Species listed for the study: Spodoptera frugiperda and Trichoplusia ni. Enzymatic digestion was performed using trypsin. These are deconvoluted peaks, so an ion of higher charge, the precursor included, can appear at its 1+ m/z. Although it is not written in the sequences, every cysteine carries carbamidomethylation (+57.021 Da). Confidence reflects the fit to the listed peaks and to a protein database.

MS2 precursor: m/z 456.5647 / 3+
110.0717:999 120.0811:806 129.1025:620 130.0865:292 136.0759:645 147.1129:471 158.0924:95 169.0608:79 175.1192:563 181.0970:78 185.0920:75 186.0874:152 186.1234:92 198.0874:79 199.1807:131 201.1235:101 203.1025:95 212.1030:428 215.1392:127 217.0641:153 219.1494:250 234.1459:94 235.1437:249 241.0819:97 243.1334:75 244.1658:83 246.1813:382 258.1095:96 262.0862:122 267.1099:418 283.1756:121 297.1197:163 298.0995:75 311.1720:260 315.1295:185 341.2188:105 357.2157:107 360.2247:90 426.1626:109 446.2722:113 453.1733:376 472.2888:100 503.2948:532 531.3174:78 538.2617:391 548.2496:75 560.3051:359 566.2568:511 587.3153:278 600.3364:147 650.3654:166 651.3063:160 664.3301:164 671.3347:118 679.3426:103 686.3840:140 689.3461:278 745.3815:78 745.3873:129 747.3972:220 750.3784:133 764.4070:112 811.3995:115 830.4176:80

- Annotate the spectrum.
  H immonium at 110.0717; y1-H2O at 129.1025; b5 at 566.2568; y1 at 147.1129; b2 at 267.1099; a5 at 538.2617; y2 at 246.1813; b4 at 453.1733; y5 at 560.3051; y1-NH3 at 130.0865; y6 at 689.3461; EGQ internal at 315.1295; EGQ-H2O internal at 297.1197; y6-H2O at 671.3347; y3-H2O at 357.2157; b6 at 679.3426; b5-H2O at 548.2496

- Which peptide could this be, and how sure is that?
  HEEGILEGQEVK
Chance of being right: 0.99